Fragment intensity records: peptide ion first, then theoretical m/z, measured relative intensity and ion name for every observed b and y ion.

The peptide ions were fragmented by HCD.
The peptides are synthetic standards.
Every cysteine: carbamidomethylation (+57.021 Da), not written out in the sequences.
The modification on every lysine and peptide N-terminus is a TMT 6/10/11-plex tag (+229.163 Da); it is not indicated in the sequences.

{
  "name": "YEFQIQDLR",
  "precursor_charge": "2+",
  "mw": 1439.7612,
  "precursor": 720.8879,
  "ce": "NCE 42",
  "ions": [[175.119,40,"y1"],[288.203,100,"y2"],[393.234,10,"b1"],[403.230,2,"y3"],[522.276,17,"b2"],[531.289,1,"y4"],[669.345,9,"b3"],[797.403,12,"b4"],[910.487,2,"b5"],[919.500,2,"y7"],[1048.542,1,"y8"],[1153.573,2,"b7"]]
}

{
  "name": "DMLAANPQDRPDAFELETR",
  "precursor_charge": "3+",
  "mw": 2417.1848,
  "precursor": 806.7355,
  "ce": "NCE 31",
  "ions": [[175.119,28,"y1"],[276.167,100,"y2"],[345.197,29,"b1"],[405.209,3,"y3"],[476.238,18,"b2"],[518.293,22,"y4"],[539.264,3,"y9^2+"],[589.322,21,"b3"],[617.315,59,"y10^2+"],[647.336,3,"y5"],[660.359,25,"b4"],[671.343,21,"b10^2+"],[674.828,3,"y11^2+"],[731.396,29,"b5"],[777.383,76,"b12^2+"],[787.384,17,"y13^2+"],[794.404,7,"y6"],[812.901,6,"b13^2+"],[844.405,4,"y14^2+"],[845.439,45,"b6"],[865.441,53,"y7"],[879.924,8,"y15^2+"],[886.435,10,"b14^2+"],[915.442,17,"y16^2+"],[950.957,43,"b15^2+"],[971.984,10,"y17^2+"],[980.468,5,"y8"],[1007.499,20,"b16^2+"],[1037.505,21,"y18^2+"],[1070.550,2,"b8"],[1072.020,56,"b17^2+"],[1077.521,29,"y9"],[1122.544,10,"b18^2+"],[1185.577,15,"b9"],[1233.622,3,"y10"]]
}

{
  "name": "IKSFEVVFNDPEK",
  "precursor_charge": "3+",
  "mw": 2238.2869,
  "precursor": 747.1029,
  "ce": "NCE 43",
  "ions": [[301.689,5,"y3^2+"],[343.254,9,"b1"],[350.760,4,"b2^2+"],[376.276,36,"y1"],[394.276,7,"b3^2+"],[467.810,15,"b4^2+"],[505.318,12,"y2"],[532.331,100,"b5^2+"],[581.865,31,"b6^2+"],[602.371,67,"y3"],[631.400,9,"b7^2+"],[700.512,3,"b2"],[717.398,4,"y4"],[787.544,2,"b3"],[831.441,3,"y5"],[934.613,2,"b4"],[978.509,2,"y6"],[1063.655,10,"b5"],[1162.724,3,"b6"]]
}

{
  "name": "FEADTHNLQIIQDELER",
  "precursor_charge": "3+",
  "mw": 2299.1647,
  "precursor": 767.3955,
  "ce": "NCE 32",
  "ions": [[175.119,23,"y1"],[304.162,3,"y2"],[377.239,5,"b1"],[417.246,10,"y3"],[451.733,29,"y7^2+"],[465.730,45,"b6^2+"],[506.281,12,"b2"],[522.751,100,"b7^2+"],[546.288,31,"y4"],[577.318,7,"b3"],[579.293,42,"b8^2+"],[643.322,27,"b9^2+"],[661.315,12,"y5"],[685.867,1,"y11^2+"],[692.345,88,"b4"],[699.864,6,"b10^2+"],[754.397,1,"y12^2+"],[756.406,1,"b11^2+"],[789.374,24,"y6"],[793.393,69,"b5"],[804.921,1,"y13^2+"],[877.949,1,"b13^2+"],[902.458,56,"y7"],[930.452,8,"b6"],[1015.542,44,"y8"],[1044.495,3,"b7"],[1143.600,34,"y9"],[1157.579,2,"b8"],[1256.684,25,"y10"],[1370.727,20,"y11"]]
}

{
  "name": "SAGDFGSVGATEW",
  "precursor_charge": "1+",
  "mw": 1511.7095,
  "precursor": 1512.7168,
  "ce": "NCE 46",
  "ions": [[205.097,7,"y1"],[317.202,60,"b1"],[388.239,23,"b2"],[445.261,19,"b3"],[560.288,100,"b4"],[707.356,10,"b5"],[764.378,12,"b6"],[851.410,5,"b7"]]
}

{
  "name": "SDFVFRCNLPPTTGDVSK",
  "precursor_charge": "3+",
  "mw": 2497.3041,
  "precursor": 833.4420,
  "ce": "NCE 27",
  "ions": [[432.229,33,"b2"],[562.376,33,"y3"],[565.816,100,"y9^2+"],[684.850,67,"b9^2+"],[733.377,17,"b10^2+"],[734.425,17,"y5"],[968.975,33,"b15^2+"],[1033.573,17,"y8"],[1034.048,17,"y16^2+"],[1130.625,33,"y9"]]
}

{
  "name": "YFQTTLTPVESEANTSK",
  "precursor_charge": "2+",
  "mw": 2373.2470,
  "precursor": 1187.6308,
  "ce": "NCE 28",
  "ions": [[376.276,12,"y1"],[393.234,23,"b1"],[463.308,13,"y2"],[540.302,20,"b2"],[564.355,12,"y3"],[645.841,1,"y10^2+"],[668.361,29,"b3"],[678.398,13,"y4"],[749.435,18,"y5"],[769.408,23,"b4"],[870.456,26,"b5"],[878.478,4,"y6"],[965.510,24,"y7"],[983.540,45,"b6"],[991.518,1,"y16^2+"],[1084.588,88,"b7"],[1094.553,9,"y8"],[1193.621,3,"y9"],[1280.709,7,"b9"],[1290.674,100,"y10"],[1391.722,35,"y11"],[1409.751,7,"b10"],[1496.783,2,"b11"],[1504.806,9,"y12"],[1605.853,7,"y13"],[1625.826,3,"b12"],[1696.863,1,"b13"],[1706.901,5,"y14"],[1834.960,2,"y15"],[1982.028,2,"y16"]]
}